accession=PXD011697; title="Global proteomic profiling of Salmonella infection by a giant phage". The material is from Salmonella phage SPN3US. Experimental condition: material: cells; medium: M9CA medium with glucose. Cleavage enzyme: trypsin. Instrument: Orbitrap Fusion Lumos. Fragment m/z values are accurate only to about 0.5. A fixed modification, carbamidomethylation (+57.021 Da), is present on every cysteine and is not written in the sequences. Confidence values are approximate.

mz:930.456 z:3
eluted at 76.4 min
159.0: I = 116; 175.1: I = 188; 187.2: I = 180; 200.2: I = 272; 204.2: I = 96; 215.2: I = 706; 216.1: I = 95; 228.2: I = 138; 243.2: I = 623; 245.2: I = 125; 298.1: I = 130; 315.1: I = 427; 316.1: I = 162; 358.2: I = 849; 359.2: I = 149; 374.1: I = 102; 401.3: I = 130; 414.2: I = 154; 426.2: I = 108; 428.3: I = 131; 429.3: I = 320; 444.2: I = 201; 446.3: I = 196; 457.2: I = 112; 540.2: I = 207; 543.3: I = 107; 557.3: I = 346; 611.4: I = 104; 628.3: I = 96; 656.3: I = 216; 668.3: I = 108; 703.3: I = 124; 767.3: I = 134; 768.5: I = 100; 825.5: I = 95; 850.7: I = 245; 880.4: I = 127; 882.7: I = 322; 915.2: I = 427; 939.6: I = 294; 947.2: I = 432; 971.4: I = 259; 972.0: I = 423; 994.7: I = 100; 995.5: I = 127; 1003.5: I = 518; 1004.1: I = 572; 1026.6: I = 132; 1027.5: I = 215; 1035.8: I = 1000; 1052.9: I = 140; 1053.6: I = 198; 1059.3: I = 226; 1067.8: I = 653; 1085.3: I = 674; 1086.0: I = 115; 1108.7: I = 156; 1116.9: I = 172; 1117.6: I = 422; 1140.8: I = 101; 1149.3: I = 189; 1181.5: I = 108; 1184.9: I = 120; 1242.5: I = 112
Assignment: LEDAQVQLENNRLEQELVM(+15.99)M(+15.99)AQR
Confidence: 99%
Modified residues: oxidation on M19 and oxidation on M20; Cleavages seen: 13 of 22; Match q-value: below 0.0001; Measured neutral mass: 2788.346 Da; Order not shown by the fragments: L1-E2, N11-L17, A21-Q22
Assigned peaks: y1 = 175.1 | a2 = 215.2 | b2 = 243.2 | b3 = 358.2 | b3 isotope = 359.2 | y3 = 374.1 | b4 = 429.3 | b5 = 557.3 | b6 = 656.3 | y5 = 668.3 | y6 = 767.3 | y13++ = 825.5 | y14++ = 882.7 | y15++ = 947.2 | y16-H2O++ = 994.7 | y16++ = 1003.5 | b9 = 1026.6 | y17++ = 1067.8 | y18++ = 1116.9